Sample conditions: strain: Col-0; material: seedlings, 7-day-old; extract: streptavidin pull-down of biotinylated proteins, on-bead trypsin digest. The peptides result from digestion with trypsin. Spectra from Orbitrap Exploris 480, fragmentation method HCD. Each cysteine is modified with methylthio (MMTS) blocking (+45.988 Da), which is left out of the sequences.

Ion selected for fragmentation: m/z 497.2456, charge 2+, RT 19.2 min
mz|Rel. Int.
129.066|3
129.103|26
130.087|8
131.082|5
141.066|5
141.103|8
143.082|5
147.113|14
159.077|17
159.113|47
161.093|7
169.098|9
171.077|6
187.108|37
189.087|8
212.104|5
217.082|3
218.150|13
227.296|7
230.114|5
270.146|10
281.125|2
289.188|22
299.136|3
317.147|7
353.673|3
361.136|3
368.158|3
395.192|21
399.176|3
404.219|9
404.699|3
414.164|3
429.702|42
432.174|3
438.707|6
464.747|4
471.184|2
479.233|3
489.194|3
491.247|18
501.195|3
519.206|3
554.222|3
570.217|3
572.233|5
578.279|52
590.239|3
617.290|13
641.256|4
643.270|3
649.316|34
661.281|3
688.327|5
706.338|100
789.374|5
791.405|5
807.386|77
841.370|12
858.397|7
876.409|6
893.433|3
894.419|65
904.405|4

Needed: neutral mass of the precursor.
From (m/z − 1.00728) × 2 we get 992.477 Da.

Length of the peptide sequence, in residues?
Length: 11 residues.

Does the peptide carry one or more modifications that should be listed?
Yep: deamidation on N8.

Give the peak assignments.
| m/z | ion |
|---|---|
| 147.113 | y1 +K |
| 218.150 | y2 +A |
| 289.188 | y3 +A |
| 404.219 | y4 +N(+0.98) |
| 491.247 | y5 +S |
| 578.279 | y6 +S |
| 649.316 | y7 +A |
| 706.338 | y8 +G |
| 353.673 | y8^2 |
| 807.386 | y9 +T |
| 894.419 | y10 +S |
| 187.108 | b2 +VS |
| 129.103 | y1-H2O |
| 130.087 | y1-NH3 |
| 688.327 | y8-H2O |
| 789.374 | y9-H2O |
| 395.192 | y9-H2O^2 |
| 876.409 | y10-H2O |
| 438.707 | y10-H2O^2 |
| 169.098 | b2-H2O |
| 270.146 | b3-H2O |
| 159.113 | a2 |
| 129.066 | int(GA) |
| 131.082 | int(TG-CO) |
| 141.066 | int(TG-H2O) |
| 143.082 | int(AA) |
| 159.077 | int(TG) |
| 161.093 | int(ST-CO) |
| 171.077 | int(ST-H2O) |
| 189.087 | int(ST) |
| 212.104 | int(TGA-H2O) |
| 230.114 | int(TGA) |
| 317.147 | int(STGA) |
| 361.136 | int(ASSN(+0.98)) |

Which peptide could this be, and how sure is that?
VSTGASSN(+0.98)AAK
How sure: 99%

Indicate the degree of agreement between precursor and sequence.
The theoretical m/z is 497.2460, which gives an error of -0.8 ppm.